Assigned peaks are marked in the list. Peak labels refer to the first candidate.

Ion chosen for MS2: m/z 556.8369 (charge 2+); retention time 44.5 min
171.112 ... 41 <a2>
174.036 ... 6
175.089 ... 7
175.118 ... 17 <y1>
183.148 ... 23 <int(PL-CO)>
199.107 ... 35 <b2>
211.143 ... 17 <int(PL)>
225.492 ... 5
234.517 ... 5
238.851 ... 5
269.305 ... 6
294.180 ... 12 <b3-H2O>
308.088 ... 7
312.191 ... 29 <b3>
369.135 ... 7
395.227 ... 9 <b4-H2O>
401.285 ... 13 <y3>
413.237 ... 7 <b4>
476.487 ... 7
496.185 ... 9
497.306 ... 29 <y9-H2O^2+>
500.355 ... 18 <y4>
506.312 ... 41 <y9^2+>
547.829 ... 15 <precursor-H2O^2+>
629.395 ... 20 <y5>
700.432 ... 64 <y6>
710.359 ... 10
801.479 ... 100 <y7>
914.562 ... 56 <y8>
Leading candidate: TPLTAEVLLR (0.99)
Molecular formula: C50H89N13O15
Mass error: -0.8 ppm
Organism: Mycolicibacterium smegmatis
Observed mass: 1111.659 Da

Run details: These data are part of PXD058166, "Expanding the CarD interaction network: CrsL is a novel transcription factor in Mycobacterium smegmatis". Species of origin: Mycolicibacterium smegmatis. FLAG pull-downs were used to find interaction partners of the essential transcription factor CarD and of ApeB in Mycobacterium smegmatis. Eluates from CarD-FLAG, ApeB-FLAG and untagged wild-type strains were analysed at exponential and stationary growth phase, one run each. Sample details: material: cells; genotype: wild type (untagged); time: stationary phase (24 h); medium: Middlebrook 7H9 with 0.2% glycerol and 0.05% Tween 80; extract: anti-FLAG immunoprecipitation eluate. The protease here was trypsin. How were the spectra acquired? On Orbitrap Fusion Lumos, using HCD.